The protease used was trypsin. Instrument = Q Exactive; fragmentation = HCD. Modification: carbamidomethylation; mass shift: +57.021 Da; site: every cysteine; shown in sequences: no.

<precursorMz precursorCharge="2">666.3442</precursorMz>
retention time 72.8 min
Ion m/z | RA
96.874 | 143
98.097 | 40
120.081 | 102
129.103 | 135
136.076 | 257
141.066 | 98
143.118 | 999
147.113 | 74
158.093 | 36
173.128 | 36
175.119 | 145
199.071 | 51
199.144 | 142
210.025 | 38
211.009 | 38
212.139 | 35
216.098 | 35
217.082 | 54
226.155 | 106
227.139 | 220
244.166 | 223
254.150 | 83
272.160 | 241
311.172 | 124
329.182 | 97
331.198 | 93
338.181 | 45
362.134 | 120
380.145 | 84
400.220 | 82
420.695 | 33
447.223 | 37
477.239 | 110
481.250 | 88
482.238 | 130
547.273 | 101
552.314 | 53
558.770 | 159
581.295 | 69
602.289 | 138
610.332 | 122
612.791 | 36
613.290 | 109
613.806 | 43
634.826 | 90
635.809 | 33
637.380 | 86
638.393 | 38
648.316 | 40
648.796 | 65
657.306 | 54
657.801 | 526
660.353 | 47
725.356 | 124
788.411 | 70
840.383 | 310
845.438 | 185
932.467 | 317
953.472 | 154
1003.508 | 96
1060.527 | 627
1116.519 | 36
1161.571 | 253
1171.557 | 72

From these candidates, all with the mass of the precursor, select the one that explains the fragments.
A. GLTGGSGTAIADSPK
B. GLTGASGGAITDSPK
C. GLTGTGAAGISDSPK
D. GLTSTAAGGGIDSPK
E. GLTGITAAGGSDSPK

Pick B, GLTGASGGAITDSPK.

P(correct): 0.99
Peak labels:
129.103 y1-H2O+
143.118 a2+
147.113 y1+
199.071 internal TD-H2O
216.098 internal GAS
217.082 internal TD
226.155 y2-H2O+
227.139 y2-NH3+
244.166 y2+
254.150 b3-H2O+
272.160 b3+
311.172 b4-H2O+
329.182 b4+
331.198 y3+
400.220 b5+
547.273 y5+
581.295 y13++
660.353 y6+
788.411 y8+
845.438 y9+
932.467 y10+
1003.508 y11+
1060.527 y12+
1161.571 y13+